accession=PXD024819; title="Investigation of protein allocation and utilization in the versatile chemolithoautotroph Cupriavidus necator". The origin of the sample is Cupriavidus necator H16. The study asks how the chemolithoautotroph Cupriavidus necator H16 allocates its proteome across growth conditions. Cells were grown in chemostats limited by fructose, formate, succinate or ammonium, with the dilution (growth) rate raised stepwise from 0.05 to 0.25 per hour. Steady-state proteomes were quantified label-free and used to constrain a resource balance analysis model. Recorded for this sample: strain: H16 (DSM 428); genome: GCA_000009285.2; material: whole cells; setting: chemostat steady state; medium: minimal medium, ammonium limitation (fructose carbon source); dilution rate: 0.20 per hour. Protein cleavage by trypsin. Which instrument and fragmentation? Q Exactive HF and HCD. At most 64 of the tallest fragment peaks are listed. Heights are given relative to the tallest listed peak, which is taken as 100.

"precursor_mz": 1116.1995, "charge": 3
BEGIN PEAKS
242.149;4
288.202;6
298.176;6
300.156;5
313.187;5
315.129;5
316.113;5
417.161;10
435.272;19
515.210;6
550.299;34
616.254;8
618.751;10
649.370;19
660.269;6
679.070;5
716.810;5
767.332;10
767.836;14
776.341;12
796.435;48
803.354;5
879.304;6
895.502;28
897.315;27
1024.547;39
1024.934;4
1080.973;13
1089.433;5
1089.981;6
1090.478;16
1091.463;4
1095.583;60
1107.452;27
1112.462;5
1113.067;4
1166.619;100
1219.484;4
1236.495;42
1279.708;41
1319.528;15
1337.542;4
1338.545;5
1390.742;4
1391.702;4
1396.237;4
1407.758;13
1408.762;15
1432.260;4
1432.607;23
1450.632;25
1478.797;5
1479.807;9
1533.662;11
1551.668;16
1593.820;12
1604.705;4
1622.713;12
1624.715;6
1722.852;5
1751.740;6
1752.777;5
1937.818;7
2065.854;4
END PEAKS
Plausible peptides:
1) C[+57.0215]GN[+0.9840]GGISHN[+0.9840]PLETITAEDAQLAAEVFVDFLR (moderate)
Labelled peaks: 242.149 [int. QL], 288.202 [y2], 300.156 [int. AEV], 313.187 [int. AQL], 315.129 [int. DAQ], 316.113 [int. AED], 417.161 [int. TAED], 435.272 [y3], 550.299 [y4], 649.370 [y5], 796.435 [y6], 895.502 [y7], 1024.547 [y8], 1091.463 [b11-H2O], 1095.583 [y9], 1166.619 [y10], 1279.708 [y11], 1390.742 [y12-NH3], 1407.758 [y12], 1408.762 [y12 M+1], 1478.797 [y13], 1593.820 [y14], 1624.715 [b16], 1722.852 [y15]